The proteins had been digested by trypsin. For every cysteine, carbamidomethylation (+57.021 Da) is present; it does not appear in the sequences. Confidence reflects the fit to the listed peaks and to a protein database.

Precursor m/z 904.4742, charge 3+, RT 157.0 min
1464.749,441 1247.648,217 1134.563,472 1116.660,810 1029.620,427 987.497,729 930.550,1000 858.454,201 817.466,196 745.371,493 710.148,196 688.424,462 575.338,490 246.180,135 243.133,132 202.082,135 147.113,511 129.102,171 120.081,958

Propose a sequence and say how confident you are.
{"ATTKEDVLEFISNM(+15.99)SVLELSELVK": "firm"}

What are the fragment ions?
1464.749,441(y13) 1247.648,217(b11) 1134.563,472(b10) 1116.660,810(y10) 1029.620,427(y9) 987.497,729(b9) 930.550,1000(y8) 858.454,201(b8) 817.466,196(y7) 745.371,493(b7) 710.148,196(unknown) 688.424,462(y6) 575.338,490(y5) 246.180,135(y2) 243.133,132(internal LE) 202.082,135(internal SN) 147.113,511(y1) 129.102,171(y1-18) 120.081,958(imm. F)